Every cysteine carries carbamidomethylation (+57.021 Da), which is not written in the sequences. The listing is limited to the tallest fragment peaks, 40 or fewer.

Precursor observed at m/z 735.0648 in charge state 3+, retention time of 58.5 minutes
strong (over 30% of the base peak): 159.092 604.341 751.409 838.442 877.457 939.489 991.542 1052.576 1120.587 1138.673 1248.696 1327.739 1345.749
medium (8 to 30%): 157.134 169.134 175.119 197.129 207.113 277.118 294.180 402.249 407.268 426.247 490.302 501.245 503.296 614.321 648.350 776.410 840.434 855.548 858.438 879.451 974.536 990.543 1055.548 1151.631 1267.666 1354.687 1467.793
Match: AIWGESLTPPVLTSFTTGGLR - near certain, 99%
Modified residues: none
Fragment ions:
| m/z | ion |
|---|---|
| 175.119 | y1 |
| 402.249 | y4 |
| 503.296 | y5 |
| 604.341 | y6 |
| 751.409 | y7 |
| 838.442 | y8 |
| 939.489 | y9 |
| 1052.576 | y10 |
| 1248.696 | y12 |
| 1345.749 | y13 |
| 858.438 | b8 |
| 1327.739 | y13-H2O |
| 840.434 | b8-H2O |
| 157.134 | a2 |
| 169.134 | PV-CO internal |
| 197.129 | PV internal |
| 294.180 | PPV internal |
| 407.268 | PPVL internal |
| 159.092 | imm(W) |
Looks chimeric with: ISFELTQSICLR, charge 2, m/z 733.89; its peaks: y5 648.350, y6 776.410, y7 877.457, y8 990.543

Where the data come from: This one is from Mus musculus. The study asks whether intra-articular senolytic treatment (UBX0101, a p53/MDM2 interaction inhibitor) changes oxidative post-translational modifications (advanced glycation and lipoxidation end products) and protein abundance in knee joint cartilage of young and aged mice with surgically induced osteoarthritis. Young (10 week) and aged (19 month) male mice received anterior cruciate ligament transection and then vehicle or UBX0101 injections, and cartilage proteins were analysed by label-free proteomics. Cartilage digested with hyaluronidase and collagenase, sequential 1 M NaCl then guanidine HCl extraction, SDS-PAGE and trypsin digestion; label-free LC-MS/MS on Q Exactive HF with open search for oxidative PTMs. Sample details: strain: C57BL/6; material: knee joint cartilage; health: osteoarthritis (anterior cruciate ligament transection). Digestion was done with trypsin. Spectra from Q Exactive HF.